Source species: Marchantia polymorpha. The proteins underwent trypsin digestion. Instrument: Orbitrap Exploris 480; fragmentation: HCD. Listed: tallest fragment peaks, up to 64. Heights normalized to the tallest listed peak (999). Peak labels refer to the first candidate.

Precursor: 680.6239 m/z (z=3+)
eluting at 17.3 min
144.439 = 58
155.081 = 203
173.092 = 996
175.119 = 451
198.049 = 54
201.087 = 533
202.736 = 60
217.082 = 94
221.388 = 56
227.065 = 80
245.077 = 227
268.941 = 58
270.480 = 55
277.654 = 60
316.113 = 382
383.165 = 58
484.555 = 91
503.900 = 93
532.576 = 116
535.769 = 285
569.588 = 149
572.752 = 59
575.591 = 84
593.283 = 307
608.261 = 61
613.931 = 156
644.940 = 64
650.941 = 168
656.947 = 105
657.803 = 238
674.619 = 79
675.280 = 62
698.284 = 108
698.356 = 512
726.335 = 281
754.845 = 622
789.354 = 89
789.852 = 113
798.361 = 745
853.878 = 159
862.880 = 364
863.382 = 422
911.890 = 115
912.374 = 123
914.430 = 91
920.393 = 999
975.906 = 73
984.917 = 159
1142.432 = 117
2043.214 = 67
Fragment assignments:
* 175.119 = y1
* 277.654 = y4++
* 698.356 = y6
* 914.430 = y8
* 535.769 = y9++
* 593.283 = y10++
* 657.803 = y11++
* 726.335 = y12++
* 754.845 = y13++
* 798.361 = y14++
* 862.880 = y15++
* 575.591 = y15+++
* 920.393 = y16++
* 613.931 = y16+++
* 984.917 = y17++
* 656.947 = y17+++
* 201.087 = b2
* 316.113 = b3
* 789.354 = y14-H2O++
* 789.852 = y14-NH3++
* 853.878 = y15-H2O++
* 975.906 = y17-H2O++
* 173.092 = a2
* 674.619 = prec-H2O+++
* 217.082 = ES internal
* 227.065 = ED-H2O internal
* 245.077 = ED internal
* 863.382 = y15++ M+1
Candidate: AEDESGHEDRTDSGHIER (very strong, 99%)
Error: -3.8 ppm; Bonds covered: 13 of 17; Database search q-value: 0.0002; Precursor neutral mass: 2038.850 Da; Order not fixed by the main ion series: T11-D12, S13-G14, H15-E17